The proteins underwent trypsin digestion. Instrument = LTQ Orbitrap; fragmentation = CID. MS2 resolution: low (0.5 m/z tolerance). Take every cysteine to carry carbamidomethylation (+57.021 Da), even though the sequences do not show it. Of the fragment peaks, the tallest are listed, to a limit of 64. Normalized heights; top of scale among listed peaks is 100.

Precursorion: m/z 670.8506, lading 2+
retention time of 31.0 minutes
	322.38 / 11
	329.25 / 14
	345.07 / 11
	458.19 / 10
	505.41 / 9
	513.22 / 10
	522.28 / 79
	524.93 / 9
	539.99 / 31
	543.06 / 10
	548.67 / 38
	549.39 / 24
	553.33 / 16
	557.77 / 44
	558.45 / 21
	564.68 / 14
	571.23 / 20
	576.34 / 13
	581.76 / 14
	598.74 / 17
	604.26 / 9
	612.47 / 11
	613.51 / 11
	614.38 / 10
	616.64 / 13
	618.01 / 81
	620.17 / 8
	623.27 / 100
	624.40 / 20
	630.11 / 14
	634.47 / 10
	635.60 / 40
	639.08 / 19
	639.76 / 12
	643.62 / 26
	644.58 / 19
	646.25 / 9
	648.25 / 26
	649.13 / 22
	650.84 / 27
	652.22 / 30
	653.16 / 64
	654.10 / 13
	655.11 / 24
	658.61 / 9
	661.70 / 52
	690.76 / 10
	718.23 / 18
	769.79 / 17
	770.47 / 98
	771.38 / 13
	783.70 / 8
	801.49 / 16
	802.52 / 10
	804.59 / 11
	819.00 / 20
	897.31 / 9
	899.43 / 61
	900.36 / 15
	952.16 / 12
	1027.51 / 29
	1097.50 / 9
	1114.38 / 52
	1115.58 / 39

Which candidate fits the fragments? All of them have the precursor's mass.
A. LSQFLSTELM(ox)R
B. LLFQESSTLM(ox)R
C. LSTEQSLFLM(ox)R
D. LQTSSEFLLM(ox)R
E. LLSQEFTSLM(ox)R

Answer: E, LLSQEFTSLM(ox)R. Matched b and y ions: 5 for A, 6 for B, 4 for C, 4 for D and 12 for E.

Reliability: 0.99
Peak annotations: y4 at 522.28; b5-H2O at 553.33; y9^2+ at 557.77; b5 at 571.23; y5 at 623.27; y5 13C at 624.40; precursor-H2O^2+ at 661.70; y6 at 770.47; y6 13C at 771.38; b7-H2O at 801.49; b7-H2O 13C at 802.52; y7 at 899.43; y7 13C at 900.36; y8 at 1027.51; y9-NH3 at 1097.50; y9 at 1114.38; y9 13C at 1115.58